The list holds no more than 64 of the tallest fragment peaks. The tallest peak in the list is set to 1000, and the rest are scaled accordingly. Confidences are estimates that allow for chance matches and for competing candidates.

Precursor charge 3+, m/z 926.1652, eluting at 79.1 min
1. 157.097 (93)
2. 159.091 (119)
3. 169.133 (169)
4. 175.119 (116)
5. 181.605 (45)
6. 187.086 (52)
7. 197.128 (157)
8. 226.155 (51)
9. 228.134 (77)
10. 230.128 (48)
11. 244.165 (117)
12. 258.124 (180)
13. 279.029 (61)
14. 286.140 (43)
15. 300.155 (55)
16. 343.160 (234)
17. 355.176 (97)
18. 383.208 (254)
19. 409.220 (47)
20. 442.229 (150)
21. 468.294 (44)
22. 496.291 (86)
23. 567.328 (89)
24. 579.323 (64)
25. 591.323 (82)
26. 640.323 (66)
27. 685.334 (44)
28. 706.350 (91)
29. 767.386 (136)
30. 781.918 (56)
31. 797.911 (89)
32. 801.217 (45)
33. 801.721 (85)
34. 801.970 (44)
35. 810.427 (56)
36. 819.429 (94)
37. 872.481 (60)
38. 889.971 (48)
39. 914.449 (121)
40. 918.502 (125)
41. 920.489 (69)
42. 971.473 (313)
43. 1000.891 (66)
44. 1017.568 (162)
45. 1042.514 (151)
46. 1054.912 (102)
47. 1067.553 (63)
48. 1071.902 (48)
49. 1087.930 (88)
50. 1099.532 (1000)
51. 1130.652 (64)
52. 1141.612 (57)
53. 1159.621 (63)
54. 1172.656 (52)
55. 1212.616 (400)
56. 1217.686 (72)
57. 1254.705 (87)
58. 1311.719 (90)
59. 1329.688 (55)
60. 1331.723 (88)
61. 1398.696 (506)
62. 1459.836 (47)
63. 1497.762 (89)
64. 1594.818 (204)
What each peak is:
  244.165 y2 +PK
  230.128 y4^2 +TN
  872.481 y8
  579.323 y10^2 +WV
  1141.612 b10
  1254.705 b11 +I
  1311.719 b12 +G
  781.918 b14^2 +HN
  810.427 b15^2 +G
  1067.553 b19^2
  1159.621 b21^2 +IA
  226.155 y2-H2O
  442.229 y4-NH3
  920.489 p-NH3^3
  159.091 imm W
Candidates: {"(ac)-SETLQLRGTLIGHNGWVTQIATNPK": "90%"}
PTMs: acetylation on the N-terminus | Elemental formula: C122H198N36O38 | Theoretical neutral mass: 2775.4668 Da | Precursor mass error: +2.5 ppm | Matched intensity: 15% | Bond coverage: 9 of 24 | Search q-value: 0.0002 | Protein: Small ribosomal subunit protein RACK1 (Rack1, O18640) | Observed mass: 2775.474 Da | Order not shown by the fragments: S1-L10, H13-N14, W16-V17, T18-Q19, I20-A21, T22-N23, P24-K25
Likely interfering peptide: AWPVWLGAGFGMGIAYR [z=2] - y1 175.119, b2 258.124, b3 355.176, y3 409.220, b5 640.323, y7 767.386, y8 914.449, y9 971.473, y10 1042.514, y11 1099.532, y12 1212.616, y13 1398.696, y14 1497.762, y15 1594.818

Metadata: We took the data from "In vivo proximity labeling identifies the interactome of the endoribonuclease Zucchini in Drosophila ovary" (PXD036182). Material from Drosophila melanogaster was analysed. Experimental condition: material: ovary; genotype: transgenic Zucchini-TurboID; treatment: bait: Zucchini-TurboID; extract: streptavidin-enriched biotinylated peptides. The protease used was trypsin. Instrument = Orbitrap Eclipse; fragmentation = HCD.